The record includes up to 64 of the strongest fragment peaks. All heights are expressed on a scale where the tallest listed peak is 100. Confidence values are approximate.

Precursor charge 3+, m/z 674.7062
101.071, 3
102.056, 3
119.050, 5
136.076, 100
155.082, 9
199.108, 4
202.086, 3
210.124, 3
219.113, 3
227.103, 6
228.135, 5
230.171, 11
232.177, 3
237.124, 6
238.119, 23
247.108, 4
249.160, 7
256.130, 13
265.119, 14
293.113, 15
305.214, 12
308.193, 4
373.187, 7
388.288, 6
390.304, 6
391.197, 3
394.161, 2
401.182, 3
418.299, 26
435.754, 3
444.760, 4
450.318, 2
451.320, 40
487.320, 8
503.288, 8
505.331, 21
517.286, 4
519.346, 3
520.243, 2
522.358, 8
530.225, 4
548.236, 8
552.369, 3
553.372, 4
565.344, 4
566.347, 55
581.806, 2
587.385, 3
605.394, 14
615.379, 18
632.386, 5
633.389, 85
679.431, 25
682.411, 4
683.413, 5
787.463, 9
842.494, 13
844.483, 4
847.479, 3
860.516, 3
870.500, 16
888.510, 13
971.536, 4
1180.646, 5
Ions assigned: 451.320 y1; 566.347 y2; 679.431 y3; 842.494 y4; 971.536 y5; 418.299 b1; 505.331 b2; 633.389 b3; 787.463 b5; 888.510 b6; 487.320 b2-H2O; 615.379 b3-H2O; 870.500 b6-H2O; 390.304 a1; 605.394 a3; 860.516 a6; 155.082 internal PG; 237.124 internal TY-CO; 238.119 internal PGT-H2O; 247.108 internal TY-H2O; 256.130 internal PGT; 265.119 internal TY; 293.113 internal YE; 394.161 internal TYE; 548.236 internal PGTYE; 101.071 imm. Q; 102.056 imm. E; 136.076 imm. Y; 305.214 cleaved tag
Candidate sequences: {"[TMTpro]-LSQPGTYEYLDK[TMTpro]": "99%"}
Modifications: a TMTpro tag on the N-terminus and a TMTpro tag on K12 | Chemical formula: C80[13C]14H146N16[15N]4O28 | Mass error: +0.1 ppm | Intensity explained: 79% | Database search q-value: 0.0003 | Neutral mass: 2021.097 Da | Residues the ladder does not order: P4-G5

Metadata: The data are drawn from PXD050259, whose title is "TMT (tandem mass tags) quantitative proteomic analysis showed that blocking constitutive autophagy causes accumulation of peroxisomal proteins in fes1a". The sample analysed here came from Arabidopsis thaliana. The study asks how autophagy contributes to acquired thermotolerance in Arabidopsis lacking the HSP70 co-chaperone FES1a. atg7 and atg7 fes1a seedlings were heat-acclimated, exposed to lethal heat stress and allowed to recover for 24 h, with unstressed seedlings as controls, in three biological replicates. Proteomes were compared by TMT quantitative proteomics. Conditions of this sample: material: seedlings; medium: MS solid medium. Digestion: trypsin. Fragmentation was carried out by HCD, with Q Exactive HF as the instrument.